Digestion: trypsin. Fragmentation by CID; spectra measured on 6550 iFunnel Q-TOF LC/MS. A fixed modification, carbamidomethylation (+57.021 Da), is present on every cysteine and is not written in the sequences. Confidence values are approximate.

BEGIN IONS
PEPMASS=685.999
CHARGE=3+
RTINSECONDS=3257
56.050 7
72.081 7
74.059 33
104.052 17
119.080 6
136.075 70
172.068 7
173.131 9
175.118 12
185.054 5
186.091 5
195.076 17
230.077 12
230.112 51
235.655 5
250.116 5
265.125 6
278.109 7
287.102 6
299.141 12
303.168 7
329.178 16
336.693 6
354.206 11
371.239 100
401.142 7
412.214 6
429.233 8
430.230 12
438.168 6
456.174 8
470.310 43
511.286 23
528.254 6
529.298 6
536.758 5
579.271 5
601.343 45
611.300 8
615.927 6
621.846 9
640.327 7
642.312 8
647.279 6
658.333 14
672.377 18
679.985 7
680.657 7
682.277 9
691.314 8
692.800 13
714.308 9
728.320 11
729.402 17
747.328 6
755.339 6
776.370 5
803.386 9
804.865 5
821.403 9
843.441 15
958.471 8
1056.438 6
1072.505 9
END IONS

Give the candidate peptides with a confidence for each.
TQVTVEYYNDNGAMVPVR
Estimated confidence: very strong, 99%
Runners-up: none found

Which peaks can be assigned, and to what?
72.081 is V immonium, 74.059 is a1, 104.052 is M immonium, 136.075 is Y immonium, 175.118 is y1, 230.077 is ND internal, 230.112 is b2, 235.655 is y4^2, 250.116 is YN-CO internal, 278.109 is YN internal, 329.178 is b3, 336.693 is y6^2, 354.206 is y3-NH3, 371.239 is y3, 412.214 is b4-H2O, 429.233 is VTVE internal, 430.230 is b4, 456.174 is EYY internal, 470.310 is y4, 511.286 is b5-H2O, 528.254 is y10-NH3^2, 529.298 is b5, 536.758 is y10^2, 601.343 is y5, 640.327 is b6-H2O, 658.333 is b6, 672.377 is y6, 679.985 is prec-H2O^3, 691.314 is y12-NH3^2, 729.402 is y7, 755.339 is y13-H2O^2, 803.386 is b7-H2O, 804.865 is y14-H2O^2, 821.403 is b7, 843.441 is y8, 958.471 is y9, 1072.505 is y10

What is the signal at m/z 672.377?
m/z 672.377 is assigned as y6, that is, the last 6 residues (AMVPVR), charge 1+.

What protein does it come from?
S-adenosylmethionine synthase (L484_013867, W9QYE6, Morus notabilis), residues 170 to 187 (not unique: other genes encoding it, 1).